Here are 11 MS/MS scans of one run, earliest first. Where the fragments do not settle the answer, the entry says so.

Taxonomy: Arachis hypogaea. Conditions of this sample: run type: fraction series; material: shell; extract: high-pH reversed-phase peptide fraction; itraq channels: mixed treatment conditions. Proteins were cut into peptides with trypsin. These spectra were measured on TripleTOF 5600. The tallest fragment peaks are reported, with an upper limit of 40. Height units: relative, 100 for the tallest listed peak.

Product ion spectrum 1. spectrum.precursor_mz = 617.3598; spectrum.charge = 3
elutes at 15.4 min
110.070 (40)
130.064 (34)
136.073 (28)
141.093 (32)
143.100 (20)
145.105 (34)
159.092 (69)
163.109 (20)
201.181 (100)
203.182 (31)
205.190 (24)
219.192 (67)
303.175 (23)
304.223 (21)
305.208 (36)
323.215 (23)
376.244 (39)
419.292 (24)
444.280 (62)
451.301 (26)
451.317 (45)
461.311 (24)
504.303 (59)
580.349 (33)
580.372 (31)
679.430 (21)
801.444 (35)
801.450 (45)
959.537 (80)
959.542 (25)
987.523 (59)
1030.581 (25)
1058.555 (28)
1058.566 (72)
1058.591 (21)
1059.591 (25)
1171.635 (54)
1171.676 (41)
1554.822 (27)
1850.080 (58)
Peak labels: 451.32 is y1 +K[iTRAQ8plex]; 580.35 is y2 +E; 679.43 is y3 +V; 461.31 is b1 +[iTRAQ8plex]-R; 801.45 is b4 +PEN; 987.52 is b5 +W; 1058.57 is b6 +A; 1171.64 is b7 +L; 959.54 is a5; 159.09 is imm W; 305.21 is tag ion
Proposed peptide: [iTRAQ8plex]-RPENWALVEK[iTRAQ8plex] (secure)
Share of listed intensity explained: 35%
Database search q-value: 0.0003

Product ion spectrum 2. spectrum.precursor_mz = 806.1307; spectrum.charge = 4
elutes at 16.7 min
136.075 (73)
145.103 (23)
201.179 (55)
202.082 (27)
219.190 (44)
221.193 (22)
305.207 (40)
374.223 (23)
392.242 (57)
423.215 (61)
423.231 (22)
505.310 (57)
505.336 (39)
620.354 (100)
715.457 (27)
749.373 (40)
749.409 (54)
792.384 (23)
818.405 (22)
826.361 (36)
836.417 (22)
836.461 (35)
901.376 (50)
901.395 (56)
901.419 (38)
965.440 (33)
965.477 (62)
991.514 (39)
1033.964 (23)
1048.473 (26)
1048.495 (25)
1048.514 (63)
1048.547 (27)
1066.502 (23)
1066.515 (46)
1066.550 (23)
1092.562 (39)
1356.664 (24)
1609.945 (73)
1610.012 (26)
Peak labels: 901.40 is y9; 392.24 is b1 +[iTRAQ8plex]-S; 505.34 is b2 +I; 620.35 is b3 +D; 749.41 is b4 +E; 836.42 is b5 +S; 965.48 is b6 +E; 1066.52 is b7 +T; 818.41 is b5-H2O; 1048.51 is b7-H2O; 136.08 is imm Y
Proposed peptide: [iTRAQ8plex]-SIDESETYTGAAK[iTRAQ8plex]DEDPPIDSSNDG (probable)
Share of listed intensity explained: 37%
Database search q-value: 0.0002
Protein match: Uncharacterized protein (Ahy_B02g060558, A0A445AIP1)

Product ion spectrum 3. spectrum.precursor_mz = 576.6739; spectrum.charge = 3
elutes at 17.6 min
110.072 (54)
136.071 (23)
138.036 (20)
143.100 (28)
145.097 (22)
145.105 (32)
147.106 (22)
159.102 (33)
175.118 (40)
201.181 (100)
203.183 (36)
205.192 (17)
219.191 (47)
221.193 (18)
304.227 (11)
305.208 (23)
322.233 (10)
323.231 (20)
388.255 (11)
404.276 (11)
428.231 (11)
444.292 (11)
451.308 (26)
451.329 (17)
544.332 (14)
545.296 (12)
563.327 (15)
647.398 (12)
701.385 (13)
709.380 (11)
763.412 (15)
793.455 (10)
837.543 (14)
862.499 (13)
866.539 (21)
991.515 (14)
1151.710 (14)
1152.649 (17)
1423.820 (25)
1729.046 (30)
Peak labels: 175.12 is y1 +R; 563.33 is y4 +FIQ; 763.41 is y6 +AE; 991.52 is y8 +EV
Proposed peptide: [iTRAQ8plex]-K[iTRAQ8plex]EVAEFIQR (probable)
Share of listed intensity explained: 9%
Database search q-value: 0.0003
Protein match: Aminotransferase class I/classII large domain-containing protein (Ahy_A05g025185, A0A444Z767)

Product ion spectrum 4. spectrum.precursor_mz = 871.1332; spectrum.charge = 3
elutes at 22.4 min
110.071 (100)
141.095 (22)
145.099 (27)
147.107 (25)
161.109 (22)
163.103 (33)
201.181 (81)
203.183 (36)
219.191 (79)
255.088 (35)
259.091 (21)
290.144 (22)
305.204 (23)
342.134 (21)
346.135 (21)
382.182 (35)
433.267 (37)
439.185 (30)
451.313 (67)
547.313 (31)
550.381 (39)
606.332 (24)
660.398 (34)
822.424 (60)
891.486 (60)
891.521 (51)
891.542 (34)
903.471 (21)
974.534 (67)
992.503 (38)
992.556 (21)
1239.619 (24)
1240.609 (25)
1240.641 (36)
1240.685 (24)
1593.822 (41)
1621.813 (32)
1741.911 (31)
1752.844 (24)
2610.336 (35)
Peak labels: 451.31 is y1 +K[iTRAQ8plex]; 550.38 is y2 +V; 891.52 is y5 +PED; 433.27 is b1 +[iTRAQ8plex]-Q; 547.31 is b2 +N; 660.40 is b3 +L; 974.53 is b6 +GWA; 1240.64 is b8 +HE; 1621.81 is b11 +PFH; 1593.82 is a11; 110.07 is imm H
Proposed peptide: [iTRAQ8plex]-QNLGWAHEPFHVPEDVK[iTRAQ8plex] (secure)
Share of listed intensity explained: 36%
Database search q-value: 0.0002

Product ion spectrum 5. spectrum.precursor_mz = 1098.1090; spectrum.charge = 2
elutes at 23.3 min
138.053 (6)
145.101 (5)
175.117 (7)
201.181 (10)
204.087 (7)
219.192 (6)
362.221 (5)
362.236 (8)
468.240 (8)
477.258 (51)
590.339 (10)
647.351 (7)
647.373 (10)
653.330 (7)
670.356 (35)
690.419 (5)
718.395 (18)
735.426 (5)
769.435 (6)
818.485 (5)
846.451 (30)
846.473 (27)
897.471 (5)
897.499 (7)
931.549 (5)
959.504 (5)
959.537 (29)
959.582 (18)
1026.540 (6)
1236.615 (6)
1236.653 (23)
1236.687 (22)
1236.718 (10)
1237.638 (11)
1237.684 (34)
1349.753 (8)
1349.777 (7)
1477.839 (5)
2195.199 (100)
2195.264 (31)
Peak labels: 175.12 is y1 +R; 670.36 is y6; 769.44 is y7 +V; 897.50 is y8 +Q; 1026.54 is y9 +E; 1236.65 is y11 +PL; 1349.75 is y12 +I; 1477.84 is y13 +Q; 362.24 is b1 +[iTRAQ8plex]-G; 477.26 is b2 +D; 590.34 is b3 +L; 647.37 is b4 +G; 718.40 is b5 +A; 846.47 is b6 +Q; 959.54 is b7 +I; 653.33 is y6-NH3; 931.55 is a7; 2195.20 is parent
Proposed peptide: [iTRAQ8plex]-GDLGAQIPLEQVPAAQQR (secure)
Share of listed intensity explained: 59%
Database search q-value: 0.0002

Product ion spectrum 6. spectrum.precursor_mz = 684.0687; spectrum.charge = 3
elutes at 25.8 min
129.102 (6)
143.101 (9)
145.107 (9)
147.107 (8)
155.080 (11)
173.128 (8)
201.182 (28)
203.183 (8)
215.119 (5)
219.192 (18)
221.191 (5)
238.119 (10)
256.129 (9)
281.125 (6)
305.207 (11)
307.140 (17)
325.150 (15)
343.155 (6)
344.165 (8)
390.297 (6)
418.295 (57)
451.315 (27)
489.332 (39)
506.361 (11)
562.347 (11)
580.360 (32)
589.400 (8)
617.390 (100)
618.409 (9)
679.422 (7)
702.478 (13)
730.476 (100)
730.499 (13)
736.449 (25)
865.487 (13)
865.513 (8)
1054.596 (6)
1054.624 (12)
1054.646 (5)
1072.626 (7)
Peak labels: 451.32 is y1 +K[iTRAQ8plex]; 580.36 is y2 +E; 679.42 is y3 +V; 736.45 is y4 +G; 865.49 is y5 +E; 418.30 is b1 +[iTRAQ8plex]-L; 489.33 is b2 +A; 617.39 is b3 +Q; 730.48 is b4 +L; 1072.63 is b8; 562.35 is y2-H2O; 1054.62 is b8-H2O; 390.30 is a1; 589.40 is a3; 702.48 is a4; 155.08 is internal-PG; 238.12 is internal-PGT-H2O; 256.13 is internal-PGT
Proposed peptide: [iTRAQ8plex]-LAQLPGTSIEGVEK[iTRAQ8plex] (secure)
Share of listed intensity explained: 69%
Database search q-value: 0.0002
Protein match: transketolase (Ahy_B09g099515, A0A444XUY6)

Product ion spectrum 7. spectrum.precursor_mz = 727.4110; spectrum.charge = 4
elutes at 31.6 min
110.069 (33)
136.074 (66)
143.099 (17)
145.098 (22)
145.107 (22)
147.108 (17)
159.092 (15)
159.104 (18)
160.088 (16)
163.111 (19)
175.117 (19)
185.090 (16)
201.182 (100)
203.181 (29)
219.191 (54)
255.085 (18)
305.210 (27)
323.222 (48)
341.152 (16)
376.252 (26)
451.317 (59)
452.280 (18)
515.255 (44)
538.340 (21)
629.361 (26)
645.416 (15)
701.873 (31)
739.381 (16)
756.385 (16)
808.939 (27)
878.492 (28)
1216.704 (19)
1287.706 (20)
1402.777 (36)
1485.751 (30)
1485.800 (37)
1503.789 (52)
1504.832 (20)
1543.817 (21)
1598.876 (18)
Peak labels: 451.32 is y1 +K[iTRAQ8plex]; 538.34 is y2 +S; 878.49 is y5 +PDQ; 1216.70 is b8; 1287.71 is b9 +A; 701.87 is b10 2+ +D; 1503.79 is b11 +T; 808.94 is b12 2+ +L; 1485.80 is b11-H2O; 1598.88 is b12-H2O; 305.21 is tag ion
Proposed peptide: [iTRAQ8plex]-TDRPISLEADTLVVLTPDQSK[iTRAQ8plex] (probable)
Share of listed intensity explained: 30%
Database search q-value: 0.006

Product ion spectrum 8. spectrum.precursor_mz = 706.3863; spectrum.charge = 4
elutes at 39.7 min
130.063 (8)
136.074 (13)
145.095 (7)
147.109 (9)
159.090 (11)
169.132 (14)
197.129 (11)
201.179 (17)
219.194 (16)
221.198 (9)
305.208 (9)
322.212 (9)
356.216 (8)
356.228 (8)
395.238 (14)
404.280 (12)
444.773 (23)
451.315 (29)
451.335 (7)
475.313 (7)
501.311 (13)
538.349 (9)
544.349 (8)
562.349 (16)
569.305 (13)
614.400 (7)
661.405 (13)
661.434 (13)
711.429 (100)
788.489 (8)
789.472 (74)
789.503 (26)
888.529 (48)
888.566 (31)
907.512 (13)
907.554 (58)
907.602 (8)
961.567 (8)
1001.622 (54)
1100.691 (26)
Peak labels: 569.31 is b8 2+
Proposed peptide: [iTRAQ8plex]-MHAHLTAAVVSNDPLFLQEVIGR (uncertain) or [iTRAQ8plex]-C[Carbamidomethyl]C[Carbamidomethyl]PFSPSESRIK[iTRAQ8plex]QVSK[iTRAQ8plex] (outside chance)

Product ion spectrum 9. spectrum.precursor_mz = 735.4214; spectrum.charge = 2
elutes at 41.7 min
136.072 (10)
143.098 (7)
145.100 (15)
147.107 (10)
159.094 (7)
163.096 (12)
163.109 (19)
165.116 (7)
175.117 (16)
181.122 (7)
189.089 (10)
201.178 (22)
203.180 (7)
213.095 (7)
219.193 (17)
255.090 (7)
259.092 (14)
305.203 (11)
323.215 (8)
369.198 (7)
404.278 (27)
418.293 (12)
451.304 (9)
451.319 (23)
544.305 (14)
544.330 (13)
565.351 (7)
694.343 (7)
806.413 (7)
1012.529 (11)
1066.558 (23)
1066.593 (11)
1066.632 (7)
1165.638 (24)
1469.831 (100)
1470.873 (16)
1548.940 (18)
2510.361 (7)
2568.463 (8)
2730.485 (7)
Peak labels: 175.12 is y1 +R; 544.33 is y4 +LQQ; 806.41 is y6 +FD; 1066.56 is y8 +FI; 404.28 is b1 +[iTRAQ8plex]-V; 1469.83 is parent
Proposed peptide: [iTRAQ8plex]-VFIFDLQQR (secure)
Share of listed intensity explained: 33%
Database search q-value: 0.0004

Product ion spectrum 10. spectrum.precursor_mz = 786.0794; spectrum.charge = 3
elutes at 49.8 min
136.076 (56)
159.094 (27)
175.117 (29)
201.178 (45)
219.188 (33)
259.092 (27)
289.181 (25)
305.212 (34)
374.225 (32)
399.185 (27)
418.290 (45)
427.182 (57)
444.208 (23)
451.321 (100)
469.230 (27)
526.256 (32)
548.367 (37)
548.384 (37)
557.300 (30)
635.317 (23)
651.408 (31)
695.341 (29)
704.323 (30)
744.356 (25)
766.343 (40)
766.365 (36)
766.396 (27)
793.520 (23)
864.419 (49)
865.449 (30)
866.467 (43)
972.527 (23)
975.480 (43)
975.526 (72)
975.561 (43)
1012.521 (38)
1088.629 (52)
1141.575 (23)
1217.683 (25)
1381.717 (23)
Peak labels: 175.12 is y1 +R; 975.53 is y10; 1088.63 is y11 +L; 695.34 is b4; 766.37 is b5 +A; 865.45 is b6 +V; 1012.52 is b7 +F; 1381.72 is b10 +QQL; 866.47 is y17-NH3 2+; 305.21 is tag ion
Proposed peptide: [iTRAQ8plex]-DGMSAVFQQLSTGNVTAGLR (probable)
Share of listed intensity explained: 27%
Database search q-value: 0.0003

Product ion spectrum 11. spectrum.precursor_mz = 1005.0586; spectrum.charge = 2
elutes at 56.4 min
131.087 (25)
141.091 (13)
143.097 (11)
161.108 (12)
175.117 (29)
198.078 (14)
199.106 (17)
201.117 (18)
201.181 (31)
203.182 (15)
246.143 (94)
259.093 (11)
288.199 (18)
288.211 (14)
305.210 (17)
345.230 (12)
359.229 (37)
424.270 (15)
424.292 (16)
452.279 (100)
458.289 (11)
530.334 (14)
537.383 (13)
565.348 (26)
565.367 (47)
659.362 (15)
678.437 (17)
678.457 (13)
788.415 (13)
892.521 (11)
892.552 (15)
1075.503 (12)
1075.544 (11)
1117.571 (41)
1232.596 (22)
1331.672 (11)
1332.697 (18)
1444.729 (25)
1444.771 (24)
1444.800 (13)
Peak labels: 175.12 is y1 +R; 288.20 is y2 +L; 530.33 is y4 +IE; 659.36 is y5 +E; 788.42 is y6 +E; 1117.57 is y9 +ISE; 1232.60 is y10 +D; 1331.67 is y11 +V; 1444.77 is y12 +L; 452.28 is b1 +[iTRAQ8plex]-F; 565.37 is b2 +I; 678.46 is b3 +L; 892.55 is b5 +VD; 424.29 is a1; 259.09 is internal-EE; 305.21 is tag ion
Proposed peptide: [iTRAQ8plex]-FILVDISEEEIELR (secure)
Share of listed intensity explained: 46%
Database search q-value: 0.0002